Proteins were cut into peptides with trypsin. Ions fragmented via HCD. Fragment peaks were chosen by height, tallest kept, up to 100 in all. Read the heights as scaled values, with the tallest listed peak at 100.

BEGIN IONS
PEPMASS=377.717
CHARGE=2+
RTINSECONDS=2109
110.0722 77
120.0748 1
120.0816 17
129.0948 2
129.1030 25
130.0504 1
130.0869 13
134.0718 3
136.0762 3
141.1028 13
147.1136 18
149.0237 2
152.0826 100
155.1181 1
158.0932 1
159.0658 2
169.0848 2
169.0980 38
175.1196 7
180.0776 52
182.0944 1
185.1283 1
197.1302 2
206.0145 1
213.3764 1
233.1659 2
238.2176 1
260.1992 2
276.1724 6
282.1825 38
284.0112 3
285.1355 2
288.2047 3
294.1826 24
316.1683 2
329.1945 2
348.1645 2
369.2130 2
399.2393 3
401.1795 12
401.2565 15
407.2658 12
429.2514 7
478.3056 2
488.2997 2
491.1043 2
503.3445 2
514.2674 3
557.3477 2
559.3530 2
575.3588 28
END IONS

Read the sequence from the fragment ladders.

The precursor at m/z 377.717, charge 2+, has a neutral mass of 753.419 Da.

y ladder, starting at 19.018 for water plus a proton, read from the C-terminus:
y1 147.1136: +128.0958 = K
y2 294.1826: +147.0690 = F
y3 407.2658: +113.0832 = L/I
y4 478.3056: +71.0398 = A
y5 575.3588: +97.0532 = P
From the final y ion to the full peptide (MH+): 179.07 = H with the terminal +42.01

The b ions, taken from the N-terminus, build up from a proton (1.007):
b1 180.0776: +179.0703 = H with the terminal +42.01
b3 348.1645: +168.0869 = maybe A + P; order not shown
What is left from the last b ion to MH+ less water: 388.25 = a stretch that the mass alone does not identify

For the matched peptide, (+42.01)-HPALFK, the calculated mass is 753.417 Da. Caveat: nothing in these steps tells L from I.

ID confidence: 99%
Interpreted peaks: 147.1136 is y1 | 294.1826 is y2 | 407.2658 is y3 | 478.3056 is y4 | 575.3588 is y5 | 180.0776 is b1 | 348.1645 is b3 | 129.1030 is y1-H2O | 130.0869 is y1-NH3 | 276.1724 is y2-H2O | 152.0826 is a1 | 141.1028 is internal PA-CO | 169.0980 is internal PA | 185.1283 is internal AL | 282.1825 is internal PAL | 429.2514 is internal PALF | 110.0722 is Imm-H | 120.0816 is Imm-F